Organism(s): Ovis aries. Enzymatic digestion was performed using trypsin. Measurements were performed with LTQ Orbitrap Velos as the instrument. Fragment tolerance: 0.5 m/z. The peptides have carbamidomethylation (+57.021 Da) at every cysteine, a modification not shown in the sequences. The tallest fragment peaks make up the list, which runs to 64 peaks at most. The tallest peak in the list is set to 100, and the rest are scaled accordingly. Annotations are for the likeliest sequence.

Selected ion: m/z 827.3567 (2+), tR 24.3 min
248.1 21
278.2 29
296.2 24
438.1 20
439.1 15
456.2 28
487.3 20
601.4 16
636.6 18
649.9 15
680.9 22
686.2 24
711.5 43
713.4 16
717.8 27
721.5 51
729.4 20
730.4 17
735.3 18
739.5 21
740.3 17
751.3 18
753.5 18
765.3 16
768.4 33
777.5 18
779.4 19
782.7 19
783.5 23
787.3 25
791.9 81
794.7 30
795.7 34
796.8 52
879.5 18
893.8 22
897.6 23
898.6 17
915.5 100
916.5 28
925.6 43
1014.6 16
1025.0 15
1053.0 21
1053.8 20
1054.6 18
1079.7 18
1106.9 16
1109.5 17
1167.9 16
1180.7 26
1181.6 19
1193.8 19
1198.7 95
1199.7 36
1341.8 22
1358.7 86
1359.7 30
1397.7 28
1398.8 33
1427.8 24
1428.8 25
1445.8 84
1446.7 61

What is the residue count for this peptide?
A total of 14 residues.

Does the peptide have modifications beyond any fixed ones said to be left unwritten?
No, none to report.

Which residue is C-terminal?
Residue: threonine (T).

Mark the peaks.
487.3 = y4; 601.4 = y5 +N; 729.4 = y6 +Q; 915.5 = y7 +W; 1014.6 = y8 +V; 1198.7 = y10 +PS; 1358.7 = y11 +C; 1445.8 = y12 +S; 791.9 = y13++ +H; 296.2 = b3 +AHS; 456.2 = b4 +C; 739.5 = b7 +PSV; 925.6 = b8 +W; 1397.7 = b12; 278.2 = b3-H2O; 721.5 = b7-H2O; 897.6 = a8 or y7-H2O; 916.5 = y7 13C; 1199.7 = y10 13C; 1359.7 = y11 13C; 1446.7 = y12 13C

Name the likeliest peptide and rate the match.
- AHSCPSVWQNTEHT - 0.99

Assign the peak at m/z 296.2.
The annotation at m/z 296.2 is b3, which stands for the first 3 residues (AHS), charge 1+.